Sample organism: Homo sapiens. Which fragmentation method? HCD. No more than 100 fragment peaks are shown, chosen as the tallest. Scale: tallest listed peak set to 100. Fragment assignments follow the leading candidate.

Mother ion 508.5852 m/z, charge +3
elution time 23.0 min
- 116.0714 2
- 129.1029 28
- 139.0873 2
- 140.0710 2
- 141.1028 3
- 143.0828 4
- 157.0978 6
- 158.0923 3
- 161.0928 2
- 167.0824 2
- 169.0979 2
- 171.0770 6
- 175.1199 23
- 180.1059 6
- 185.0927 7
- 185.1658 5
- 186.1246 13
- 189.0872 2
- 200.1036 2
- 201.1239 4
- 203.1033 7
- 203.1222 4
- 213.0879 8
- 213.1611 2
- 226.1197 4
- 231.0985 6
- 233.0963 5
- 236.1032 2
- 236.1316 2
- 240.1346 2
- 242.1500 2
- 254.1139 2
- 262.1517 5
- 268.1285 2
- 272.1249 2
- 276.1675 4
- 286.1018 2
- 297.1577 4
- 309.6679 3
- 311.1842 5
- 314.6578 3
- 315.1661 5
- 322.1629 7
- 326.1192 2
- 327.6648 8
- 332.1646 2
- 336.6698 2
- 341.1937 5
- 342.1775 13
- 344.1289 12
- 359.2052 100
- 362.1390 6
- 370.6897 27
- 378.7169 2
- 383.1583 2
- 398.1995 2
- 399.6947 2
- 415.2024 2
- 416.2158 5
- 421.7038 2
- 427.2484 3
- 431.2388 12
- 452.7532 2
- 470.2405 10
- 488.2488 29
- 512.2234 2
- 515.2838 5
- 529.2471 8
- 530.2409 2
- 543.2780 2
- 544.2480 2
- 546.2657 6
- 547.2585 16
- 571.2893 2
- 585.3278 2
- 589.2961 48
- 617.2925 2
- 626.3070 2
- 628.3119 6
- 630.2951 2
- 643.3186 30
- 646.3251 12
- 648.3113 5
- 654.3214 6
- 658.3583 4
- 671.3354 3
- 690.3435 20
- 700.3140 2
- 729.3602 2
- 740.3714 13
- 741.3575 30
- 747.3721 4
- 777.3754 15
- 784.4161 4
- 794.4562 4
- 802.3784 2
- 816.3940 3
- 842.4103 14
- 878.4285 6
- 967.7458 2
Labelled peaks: 359.2052 = y3, 589.2961 = y5, 488.2488 = y4, 175.1199 = y1, 690.3435 = y6, 547.2585 = b5, 777.3754 = y7, 186.1246 = b2, 342.1775 = y3-NH3, 344.1289 = int(ETM-H2O), 646.3251 = b6, 470.2405 = y4-H2O, 213.0879 = int(ET-H2O), 529.2471 = b5-H2O, 203.1033 = int(TT), 185.0927 = int(PS), 171.0770 = int(TS-H2O), 878.4285 = y8, 157.0978 = int(PS-CO), 628.3119 = b6-H2O, 180.1059 = y3++, 362.1390 = int(ETM), 231.0985 = int(ET), 262.1517 = y2, 416.2158 = b4, 315.1661 = b3, 341.1937 = y3-H2O, 233.0963 = int(TM), 201.1239 = int(VT), 747.3721 = b7, 297.1577 = b3-H2O, 314.6578 = b6-H2O++, 816.3940 = b8-H2O, 158.0923 = y1-NH3, 189.0872 = int(TS), 336.6698 = y6-H2O++, 169.0979 = b2-NH3, 161.0928 = int(TS-CO), 571.2893 = y5-H2O, 332.1646 = int(TMV), 729.3602 = b7-H2O, 167.0824 = int(PS-H2O)
Peptide candidates:
#1 GKETMVTSTTEPSR [near certain]
PTMs: none
Chemical formula: C61H106N18O25S
Calculated mass: 1522.7297 Da
Share of listed intensity explained: 60%
Bonds covered: 12 of 13
From protein: Glucosidase 2 subunit beta (PRKCSH, P14314)
Position in protein: 486-499
Organism: Homo sapiens
Precursor neutral mass: 1522.734 Da